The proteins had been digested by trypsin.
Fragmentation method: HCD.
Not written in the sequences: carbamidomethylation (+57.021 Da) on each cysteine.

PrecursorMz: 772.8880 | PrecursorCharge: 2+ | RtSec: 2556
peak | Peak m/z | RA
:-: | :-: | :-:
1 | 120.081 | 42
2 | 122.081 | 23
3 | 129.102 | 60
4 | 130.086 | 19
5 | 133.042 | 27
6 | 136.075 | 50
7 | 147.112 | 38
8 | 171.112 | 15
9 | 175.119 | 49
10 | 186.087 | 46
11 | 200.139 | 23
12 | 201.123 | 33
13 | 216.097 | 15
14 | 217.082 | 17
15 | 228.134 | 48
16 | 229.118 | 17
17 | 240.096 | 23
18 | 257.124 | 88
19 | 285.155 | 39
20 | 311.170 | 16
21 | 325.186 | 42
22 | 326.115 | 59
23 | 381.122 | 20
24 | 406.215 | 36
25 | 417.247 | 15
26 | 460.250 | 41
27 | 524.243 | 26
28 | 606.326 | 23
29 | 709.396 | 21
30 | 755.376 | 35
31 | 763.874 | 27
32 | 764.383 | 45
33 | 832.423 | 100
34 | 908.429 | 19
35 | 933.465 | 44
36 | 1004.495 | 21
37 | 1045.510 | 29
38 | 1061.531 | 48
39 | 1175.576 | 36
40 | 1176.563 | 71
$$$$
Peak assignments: y1 +K 147.112; y3 +CV 406.215; y5 +SI 606.326; y7 +PE 832.423; y8 +T 933.465; y9 +A 1004.495; y10 +G 1061.531; y11 +N 1175.576; b2 +QG 186.087; b3 +A 257.124; y1-H2O 129.102; y1-NH3 130.086; b3-NH3 240.096; b6-NH3 524.243; p-H2O^2+ 763.874; p-NH3^2+ 764.383; internal-IN-CO 200.139; internal-SI 201.123; internal-ES 217.082; internal-IN 228.134; internal-ING 285.155; immonium C(cam) 133.042
Proposed sequence: QGAINGATPESICVK (0.99)
Elemental formula: C64H109N19O23S
Calculated monoisotopic mass: 1543.7664 Da
Error: -3.2 ppm
Intensity explained: 60%
Bond coverage: 10 of 14
Order not shown by the fragments: Q1-G2, P9-E10, S11-I12, C13-V14